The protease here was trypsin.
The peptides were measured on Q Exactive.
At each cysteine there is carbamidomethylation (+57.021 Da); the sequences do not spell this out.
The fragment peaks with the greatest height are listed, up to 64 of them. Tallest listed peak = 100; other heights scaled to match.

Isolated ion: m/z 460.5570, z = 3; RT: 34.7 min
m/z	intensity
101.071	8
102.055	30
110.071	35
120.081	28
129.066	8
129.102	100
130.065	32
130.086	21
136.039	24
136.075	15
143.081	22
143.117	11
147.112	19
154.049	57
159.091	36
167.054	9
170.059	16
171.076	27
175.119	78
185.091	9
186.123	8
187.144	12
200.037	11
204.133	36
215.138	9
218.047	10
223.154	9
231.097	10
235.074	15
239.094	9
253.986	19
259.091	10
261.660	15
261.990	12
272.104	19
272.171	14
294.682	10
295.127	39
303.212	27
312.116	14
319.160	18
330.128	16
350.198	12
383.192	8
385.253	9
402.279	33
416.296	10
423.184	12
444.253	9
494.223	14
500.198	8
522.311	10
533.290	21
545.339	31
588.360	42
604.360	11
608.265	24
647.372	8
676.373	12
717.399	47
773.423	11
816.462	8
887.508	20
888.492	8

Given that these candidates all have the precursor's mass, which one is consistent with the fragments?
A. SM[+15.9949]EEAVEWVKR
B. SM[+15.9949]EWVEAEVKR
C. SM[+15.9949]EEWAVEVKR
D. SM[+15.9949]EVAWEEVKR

A, i.e. SM[+15.9949]EEAVEWVKR. How many b and y ions does each candidate match? 10 for A, 4 for B, 6 for C and 4 for D.

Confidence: near certain, 99%
Assigned peaks: 102.055 [immonium E], 159.091 [immonium W], 171.076 [b2-CH4SO], 175.119 [y1], 235.074 [b2], 294.682 [y4++], 303.212 [y2], 312.116 [int. EEA-H2O], 330.128 [int. EEA], 350.198 [y5-H2O++], 385.253 [y3-NH3], 402.279 [y3], 444.253 [y7++], 500.198 [b5-CH4SO], 588.360 [y4], 717.399 [y5], 816.462 [y6], 887.508 [y7]